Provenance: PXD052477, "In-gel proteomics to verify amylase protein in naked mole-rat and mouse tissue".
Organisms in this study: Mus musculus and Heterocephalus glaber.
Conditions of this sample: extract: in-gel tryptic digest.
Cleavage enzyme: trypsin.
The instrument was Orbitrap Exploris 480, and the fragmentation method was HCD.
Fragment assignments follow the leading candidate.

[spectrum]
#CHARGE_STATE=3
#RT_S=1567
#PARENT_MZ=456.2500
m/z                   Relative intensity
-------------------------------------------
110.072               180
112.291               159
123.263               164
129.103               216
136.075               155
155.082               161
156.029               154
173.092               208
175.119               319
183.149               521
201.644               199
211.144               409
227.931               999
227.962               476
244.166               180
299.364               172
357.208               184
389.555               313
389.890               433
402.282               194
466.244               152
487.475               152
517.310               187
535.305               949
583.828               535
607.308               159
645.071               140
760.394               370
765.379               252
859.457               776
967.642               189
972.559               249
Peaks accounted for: 175.119 -> y1 | 402.282 -> y3 | 201.644 -> y3 2+ | 517.310 -> y4 | 760.394 -> y6 | 859.457 -> y7 | 972.559 -> y8 | 535.305 -> y9 2+ | 583.828 -> y10 2+ | 389.555 -> y10 3+ | 173.092 -> a2 | 183.149 -> internal-PL-CO | 211.144 -> internal-PL | 389.890 -> y10 3+ iso1
Top candidate: EAPPLVNEDVKR
Match confidence: high
Modifications: none | Elemental formula: C59H99N17O20 | Theoretical neutral mass: 1365.7252 Da | Intensity explained: 57% | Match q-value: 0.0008 | Specificity: one end was not made by the enzyme | Residues the ladder does not order: E1-A2, N7-E8, V10-K11